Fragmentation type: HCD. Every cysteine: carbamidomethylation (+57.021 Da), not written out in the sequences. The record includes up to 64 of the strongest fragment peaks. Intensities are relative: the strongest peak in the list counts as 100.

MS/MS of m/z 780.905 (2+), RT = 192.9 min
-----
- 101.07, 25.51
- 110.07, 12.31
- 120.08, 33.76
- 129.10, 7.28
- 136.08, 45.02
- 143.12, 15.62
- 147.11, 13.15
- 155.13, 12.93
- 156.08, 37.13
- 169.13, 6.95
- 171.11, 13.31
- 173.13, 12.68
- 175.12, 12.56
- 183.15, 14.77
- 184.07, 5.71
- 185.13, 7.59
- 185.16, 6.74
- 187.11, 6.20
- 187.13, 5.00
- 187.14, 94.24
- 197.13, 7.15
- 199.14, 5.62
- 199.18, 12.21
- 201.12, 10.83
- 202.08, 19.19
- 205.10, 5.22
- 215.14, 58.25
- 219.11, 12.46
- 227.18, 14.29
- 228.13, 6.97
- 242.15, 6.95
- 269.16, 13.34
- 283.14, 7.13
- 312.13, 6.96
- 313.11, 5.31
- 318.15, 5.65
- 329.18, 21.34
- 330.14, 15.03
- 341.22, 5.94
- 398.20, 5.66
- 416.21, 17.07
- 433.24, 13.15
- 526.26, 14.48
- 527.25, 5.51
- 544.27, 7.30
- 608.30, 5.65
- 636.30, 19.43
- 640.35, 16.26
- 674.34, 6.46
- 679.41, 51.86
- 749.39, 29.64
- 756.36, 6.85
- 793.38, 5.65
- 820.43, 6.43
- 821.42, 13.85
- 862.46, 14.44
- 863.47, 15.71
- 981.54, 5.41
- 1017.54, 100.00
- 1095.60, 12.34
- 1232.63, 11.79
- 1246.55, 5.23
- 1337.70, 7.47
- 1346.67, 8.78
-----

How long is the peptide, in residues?
Its length is 13 residues.

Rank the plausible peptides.
TLNSQPVFEYILH
Estimated probability: 99%

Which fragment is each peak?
[(101.07, "immonium Q"), (110.07, "immonium H"), (120.08, "immonium F"), (136.08, "immonium Y"), (156.08, "y1"), (184.07, "int NS-H2O"), (187.14, "a2"), (197.13, "b2-H2O"), (199.18, "int IL-CO"), (202.08, "int NS"), (215.14, "b2"), (227.18, "int IL"), (228.13, "int LN"), (269.16, "y2"), (312.13, "int NSQ-H2O"), (329.18, "b3"), (330.14, "int NSQ"), (398.20, "b4-H2O"), (416.21, "b4"), (526.26, "b5-H2O"), (544.27, "b5"), (608.30, "y10-NH3++"), (636.30, "int PVFEY"), (674.34, "y5"), (749.39, "int PVFEYI"), (821.42, "y6"), (1017.54, "y8"), (1232.63, "y10"), (1346.67, "y11")]

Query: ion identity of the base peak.
m/z 1017.54 represents y8, namely the last 8 residues (PVFEYILH), charge 1+.

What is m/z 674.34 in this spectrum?
m/z 674.34 represents y5, namely the last 5 residues (EYILH), charge 1+.

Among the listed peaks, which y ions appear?
y1, y2, y5, y6, y8, y10 and y11.